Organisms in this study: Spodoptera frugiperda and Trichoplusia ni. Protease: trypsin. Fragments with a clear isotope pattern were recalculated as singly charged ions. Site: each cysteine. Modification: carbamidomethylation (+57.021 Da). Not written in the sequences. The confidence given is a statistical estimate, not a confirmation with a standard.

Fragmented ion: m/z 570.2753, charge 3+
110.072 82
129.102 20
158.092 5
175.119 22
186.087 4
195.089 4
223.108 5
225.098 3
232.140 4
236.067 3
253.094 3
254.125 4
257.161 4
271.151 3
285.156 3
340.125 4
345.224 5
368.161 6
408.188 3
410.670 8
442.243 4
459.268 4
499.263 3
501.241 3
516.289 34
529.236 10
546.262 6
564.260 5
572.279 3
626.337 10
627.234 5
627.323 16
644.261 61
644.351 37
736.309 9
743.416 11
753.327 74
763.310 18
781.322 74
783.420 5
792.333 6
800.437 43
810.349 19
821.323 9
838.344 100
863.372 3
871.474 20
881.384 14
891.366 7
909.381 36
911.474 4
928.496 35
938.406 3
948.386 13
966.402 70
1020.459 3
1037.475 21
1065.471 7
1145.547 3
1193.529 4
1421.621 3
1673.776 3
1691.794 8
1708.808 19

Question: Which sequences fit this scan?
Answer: NREEDHGAGVQGNGLR
How sure: near certain, 99%

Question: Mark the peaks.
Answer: [(175.119, "y1+"), (345.224, "y3+"), (459.268, "y4+"), (516.289, "y5+"), (644.351, "y6+"), (743.416, "y7+"), (800.437, "y8+"), (871.474, "y9+"), (928.496, "y10+"), (271.151, "b2+"), (529.236, "b4+"), (644.261, "b5+"), (781.322, "b6+"), (838.344, "b7+"), (909.381, "b8+"), (966.402, "b9+"), (1065.471, "b10+"), (1193.529, "b11+"), (1421.621, "b14+"), (158.092, "y1-NH3+"), (442.243, "y4-NH3+"), (499.263, "y5-NH3+"), (627.323, "y6-NH3+"), (911.474, "y10-NH3+"), (254.125, "b2-NH3+"), (627.234, "b5-NH3+"), (763.310, "b6-H2O+"), (821.323, "b7-NH3+"), (410.670, "b7-H2O++"), (891.366, "b8-H2O+"), (948.386, "b9-H2O+"), (501.241, "a4+"), (753.327, "a6+"), (810.349, "a7+"), (881.384, "a8+"), (938.406, "a9+"), (1037.475, "a10+"), (1708.808, "precursor+"), (186.087, "internal-QG"), (195.089, "internal-HG"), (225.098, "internal-DH-CO"), (253.094, "internal-DH"), (285.156, "internal-GVQ"), (110.072, "imm H")]

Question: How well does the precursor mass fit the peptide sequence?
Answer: By calculation the m/z is 570.2752, which means an error of +0.2 ppm.

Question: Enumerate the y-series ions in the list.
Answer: y1, y3, y4, y5, y6, y7, y8, y9 and y10.